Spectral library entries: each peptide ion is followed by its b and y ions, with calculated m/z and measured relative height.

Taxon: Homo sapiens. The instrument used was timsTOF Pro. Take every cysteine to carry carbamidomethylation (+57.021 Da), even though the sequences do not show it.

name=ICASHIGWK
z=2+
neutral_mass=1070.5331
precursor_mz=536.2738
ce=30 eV
m/e	Relative	label
274.122	999	b2
569.250	856	b5
798.426	843	y7
958.456	818	y8
925.435	791	b8
390.214	753	y3
503.298	739	y4
727.389	649	y6
333.192	597	y2
640.357	363	y5

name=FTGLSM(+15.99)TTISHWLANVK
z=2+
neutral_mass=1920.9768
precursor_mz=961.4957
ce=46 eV
m/e	Relative	label
506.261	999	b5
246.181	626	y2
544.345	584	y5
360.224	576	y3
431.261	517	y4
730.425	508	y6
954.516	483	y8
1067.600	415	y9
1269.695	381	y11
855.392	372	b8
1055.508	330	b10
419.229	296	b4
1168.647	279	y10
306.145	245	b3
249.123	220	b2
968.476	203	b9
867.484	93	y7
1503.762	85	y13

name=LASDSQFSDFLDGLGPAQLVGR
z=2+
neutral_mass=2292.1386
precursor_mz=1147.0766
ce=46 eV
m/e	Relative	label
387.187	999	b4
797.463	704	y8
967.568	452	y10
643.389	431	y6
1211.558	389	b11
1195.679	368	y12
740.441	294	y7
602.278	263	b6
1098.474	242	b10
1082.595	221	y11
572.352	116	y5

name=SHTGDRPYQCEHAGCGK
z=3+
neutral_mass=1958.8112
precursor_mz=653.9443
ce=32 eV
m/e	Relative	label
654.295	999	b6
421.186	708	y4
653.769	474	y11++
868.367	468	y15++
734.805	398	b12++
492.223	367	y5
731.819	341	y12++
1046.414	240	y9

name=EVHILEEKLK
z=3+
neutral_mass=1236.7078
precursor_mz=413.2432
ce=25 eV
m/e	Relative	label
646.377	999	y5
517.334	669	y4
721.388	651	b6
592.345	562	b5
366.177	508	b3
479.261	473	b4
380.234	392	y6++
388.292	392	y3
759.461	330	y6
323.692	214	y5++

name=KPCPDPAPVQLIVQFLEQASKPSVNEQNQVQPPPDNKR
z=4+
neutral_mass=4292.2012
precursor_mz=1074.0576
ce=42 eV
m/e	Relative	label
412.225	999	y7++
658.855	909	b12++
1174.128	846	b21++
902.495	810	b16++
951.501	648	y8
363.698	639	y6++
1110.080	639	b20++
417.257	612	y3
973.988	567	y17++
1375.696	558	y24++
772.419	549	b14++
1038.035	486	y18++
602.313	477	b11++
1090.535	450	b10
1489.260	441	y26++
726.389	414	y6
823.442	414	y7
967.016	396	b17++
598.265	333	b5
1181.099	315	y21++
1066.564	306	b19++
1203.619	306	b11
766.355	243	b7
629.337	198	y5
962.476	108	b9